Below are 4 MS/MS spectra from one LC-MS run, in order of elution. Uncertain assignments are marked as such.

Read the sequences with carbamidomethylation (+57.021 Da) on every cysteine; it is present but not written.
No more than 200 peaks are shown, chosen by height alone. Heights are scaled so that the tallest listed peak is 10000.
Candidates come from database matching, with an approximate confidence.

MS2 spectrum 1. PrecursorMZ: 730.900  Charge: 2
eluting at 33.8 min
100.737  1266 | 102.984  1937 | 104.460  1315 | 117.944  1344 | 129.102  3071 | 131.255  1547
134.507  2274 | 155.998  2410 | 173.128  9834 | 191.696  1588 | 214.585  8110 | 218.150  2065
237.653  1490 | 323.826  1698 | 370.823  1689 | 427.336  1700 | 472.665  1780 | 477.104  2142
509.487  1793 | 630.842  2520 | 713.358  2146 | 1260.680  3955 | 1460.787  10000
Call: none found

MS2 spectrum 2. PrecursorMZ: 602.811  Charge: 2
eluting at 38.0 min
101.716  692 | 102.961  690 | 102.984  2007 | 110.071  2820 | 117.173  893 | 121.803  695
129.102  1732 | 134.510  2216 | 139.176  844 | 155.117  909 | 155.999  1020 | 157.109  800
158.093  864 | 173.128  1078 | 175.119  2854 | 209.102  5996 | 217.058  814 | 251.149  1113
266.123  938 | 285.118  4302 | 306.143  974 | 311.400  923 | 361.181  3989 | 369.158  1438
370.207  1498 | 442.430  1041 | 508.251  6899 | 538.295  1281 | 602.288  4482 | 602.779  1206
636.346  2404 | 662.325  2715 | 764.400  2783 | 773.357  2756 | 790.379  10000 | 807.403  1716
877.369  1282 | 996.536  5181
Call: not identified

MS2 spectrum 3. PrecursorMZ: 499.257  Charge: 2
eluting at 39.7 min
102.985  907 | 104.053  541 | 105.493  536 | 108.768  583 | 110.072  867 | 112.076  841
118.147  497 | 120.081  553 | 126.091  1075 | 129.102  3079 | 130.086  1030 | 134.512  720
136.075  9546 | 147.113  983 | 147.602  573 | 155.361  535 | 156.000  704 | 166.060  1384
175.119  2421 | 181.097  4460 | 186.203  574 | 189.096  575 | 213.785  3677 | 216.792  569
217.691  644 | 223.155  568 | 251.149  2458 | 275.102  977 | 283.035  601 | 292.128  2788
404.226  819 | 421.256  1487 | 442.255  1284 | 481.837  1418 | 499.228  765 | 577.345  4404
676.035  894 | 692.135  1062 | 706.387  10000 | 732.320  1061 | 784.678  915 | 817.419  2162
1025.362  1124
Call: YQEGVFVR (prob. 0.75)
Matched peaks: 706.387: y6 | 136.075: Y immonium | 577.345: y5 | 292.128: b2 | 175.119: y1 | 817.419: y7-NH3 | 421.256: y3 | 275.102: b2-NH3 | 404.226: y3-NH3 | 120.081: F immonium

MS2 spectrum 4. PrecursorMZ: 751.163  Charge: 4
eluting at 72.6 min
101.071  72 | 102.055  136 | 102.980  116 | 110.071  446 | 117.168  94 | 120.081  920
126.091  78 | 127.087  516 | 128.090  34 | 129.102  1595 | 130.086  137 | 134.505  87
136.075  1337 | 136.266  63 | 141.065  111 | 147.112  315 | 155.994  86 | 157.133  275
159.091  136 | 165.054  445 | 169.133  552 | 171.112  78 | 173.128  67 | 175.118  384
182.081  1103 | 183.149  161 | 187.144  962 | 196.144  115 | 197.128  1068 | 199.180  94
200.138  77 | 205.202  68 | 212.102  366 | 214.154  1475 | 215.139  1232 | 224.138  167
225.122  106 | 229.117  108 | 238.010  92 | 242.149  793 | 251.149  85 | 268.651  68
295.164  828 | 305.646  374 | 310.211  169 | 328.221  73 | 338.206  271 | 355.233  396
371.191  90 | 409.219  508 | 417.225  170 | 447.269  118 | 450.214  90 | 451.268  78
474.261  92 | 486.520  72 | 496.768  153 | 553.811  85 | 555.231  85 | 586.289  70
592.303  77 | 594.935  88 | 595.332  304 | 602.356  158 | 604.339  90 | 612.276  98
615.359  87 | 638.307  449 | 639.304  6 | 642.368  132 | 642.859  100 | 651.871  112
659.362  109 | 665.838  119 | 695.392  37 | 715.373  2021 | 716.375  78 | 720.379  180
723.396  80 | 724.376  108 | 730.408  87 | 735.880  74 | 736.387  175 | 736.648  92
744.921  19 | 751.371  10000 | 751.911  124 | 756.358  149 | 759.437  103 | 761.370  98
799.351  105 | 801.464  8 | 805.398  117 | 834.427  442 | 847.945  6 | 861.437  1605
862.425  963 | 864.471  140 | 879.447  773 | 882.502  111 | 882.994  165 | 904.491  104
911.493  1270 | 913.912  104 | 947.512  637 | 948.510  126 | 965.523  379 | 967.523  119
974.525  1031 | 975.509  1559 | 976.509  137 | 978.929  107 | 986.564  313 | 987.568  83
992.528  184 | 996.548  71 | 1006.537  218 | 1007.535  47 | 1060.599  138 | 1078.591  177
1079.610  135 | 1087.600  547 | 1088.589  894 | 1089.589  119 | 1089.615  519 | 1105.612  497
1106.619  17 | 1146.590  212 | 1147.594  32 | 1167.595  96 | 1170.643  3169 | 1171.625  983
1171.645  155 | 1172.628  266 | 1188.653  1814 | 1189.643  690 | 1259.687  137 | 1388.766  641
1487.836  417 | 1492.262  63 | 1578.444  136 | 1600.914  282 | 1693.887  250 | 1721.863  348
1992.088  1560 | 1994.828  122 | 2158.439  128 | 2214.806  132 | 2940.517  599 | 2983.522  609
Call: RLTLPEYLPPHAVIYIDVPVPEVQSR (prob. 0.50)
Matched peaks: 715.373: y6 | 1992.088: b17 | 136.075: Y immonium | 911.493: y8 | 1388.766: b12 | 127.087: b2-NH3++ | 110.071: H immonium | 1487.836: b13 | 175.118: y1 | 986.564: b8 | 1600.914: b14 | 310.211: internal-LTL-H2O | 102.055: E immonium | 882.502: b15++ | 659.362: b11++ | 615.359: internal-PPHAVI | 987.568: b8 isotope | 716.375: y6 isotope | 328.221: internal-LTL | 101.071: Q immonium | 996.548: b17++

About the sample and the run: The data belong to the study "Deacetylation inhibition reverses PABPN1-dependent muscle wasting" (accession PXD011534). Material from Mus musculus was analysed. The protease here was trypsin. Instrument = Q Exactive.